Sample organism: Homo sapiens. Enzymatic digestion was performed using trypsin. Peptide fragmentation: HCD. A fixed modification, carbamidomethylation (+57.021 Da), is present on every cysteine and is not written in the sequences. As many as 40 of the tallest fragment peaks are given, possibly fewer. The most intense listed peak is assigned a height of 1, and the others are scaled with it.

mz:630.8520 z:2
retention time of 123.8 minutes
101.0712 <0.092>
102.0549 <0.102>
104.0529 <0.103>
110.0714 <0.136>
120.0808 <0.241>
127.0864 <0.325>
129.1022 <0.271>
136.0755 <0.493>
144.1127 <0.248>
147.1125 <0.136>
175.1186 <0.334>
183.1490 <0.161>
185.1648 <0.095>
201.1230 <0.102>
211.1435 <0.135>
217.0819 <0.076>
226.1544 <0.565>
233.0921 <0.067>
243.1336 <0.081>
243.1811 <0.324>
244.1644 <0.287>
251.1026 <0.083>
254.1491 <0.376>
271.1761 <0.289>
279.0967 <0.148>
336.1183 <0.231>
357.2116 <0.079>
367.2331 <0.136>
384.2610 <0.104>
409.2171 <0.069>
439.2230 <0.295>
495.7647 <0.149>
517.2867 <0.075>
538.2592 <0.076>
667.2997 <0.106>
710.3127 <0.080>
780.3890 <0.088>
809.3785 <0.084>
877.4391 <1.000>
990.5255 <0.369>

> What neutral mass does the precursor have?
From (m/z − 1.00728) × 2 we get 1259.689 Da.

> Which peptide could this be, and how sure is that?
[Carbamyl]-KVLPLEEAYR, probability 0.99

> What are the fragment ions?
102.0549 Imm-E
136.0755 Imm-Y
144.1127 a(1)
175.1186 y(1)
183.1490 int LP-CO
211.1435 int LP
243.1336 int LE
243.1811 a(2)
254.1491 b(2)-NH3
271.1761 b(2)
367.2331 b(3)-NH3
384.2610 b(3)
409.2171 y(3)
439.2230 y(7)²⁺
495.7647 y(8)²⁺
538.2592 y(4)
667.2997 y(5)
780.3890 y(6)
877.4391 y(7)
990.5255 y(8)

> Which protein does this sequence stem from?
EH domain-containing protein 4 (EHD4, Q9H223), residues 35 to 44.

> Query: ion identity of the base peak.
The signal at m/z 877.4391 is annotated y(7): the last 7 residues (PLEEAYR), charge 1+.

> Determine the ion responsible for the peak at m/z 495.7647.
The signal at m/z 495.7647 corresponds to y(8)²⁺, namely the last 8 residues (LPLEEAYR), charge 2+.

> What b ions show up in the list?
b2 and b3.